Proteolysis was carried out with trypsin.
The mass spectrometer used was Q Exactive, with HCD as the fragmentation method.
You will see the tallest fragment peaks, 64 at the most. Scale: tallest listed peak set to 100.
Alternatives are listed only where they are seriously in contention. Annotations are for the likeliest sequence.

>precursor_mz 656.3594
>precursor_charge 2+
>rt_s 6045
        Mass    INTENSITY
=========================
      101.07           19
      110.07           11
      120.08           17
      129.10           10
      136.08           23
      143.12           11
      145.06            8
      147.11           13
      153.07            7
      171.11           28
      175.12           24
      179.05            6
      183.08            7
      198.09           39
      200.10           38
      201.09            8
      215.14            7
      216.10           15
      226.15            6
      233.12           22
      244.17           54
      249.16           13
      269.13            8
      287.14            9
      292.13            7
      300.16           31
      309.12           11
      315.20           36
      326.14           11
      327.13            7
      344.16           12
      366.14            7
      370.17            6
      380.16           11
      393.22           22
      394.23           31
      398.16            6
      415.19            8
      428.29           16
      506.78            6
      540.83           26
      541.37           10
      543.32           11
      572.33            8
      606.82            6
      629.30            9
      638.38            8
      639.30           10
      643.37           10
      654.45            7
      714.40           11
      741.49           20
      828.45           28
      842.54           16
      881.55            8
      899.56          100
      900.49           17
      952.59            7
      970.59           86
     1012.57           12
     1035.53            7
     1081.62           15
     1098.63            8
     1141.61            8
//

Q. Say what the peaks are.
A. 110.07 [imm H]; 120.08 [imm F]; 143.12 [a2]; 171.11 [b2]; 175.12 [y1]; 300.16 [b3]; 506.78 [y9++]; 572.33 [y4]; 606.82 [y11++]; 643.37 [y5]; 714.40 [y6]; 828.45 [y7]; 1012.57 [y9]; 1141.61 [y10]

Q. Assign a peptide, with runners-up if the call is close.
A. VAEIANAAHFIR
Match confidence: 99%

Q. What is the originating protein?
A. ATP-binding cassette sub-family B member 10, mitochondrial (ABCB10, A0A8V0XY06, Gallus gallus), residues 553 to 564.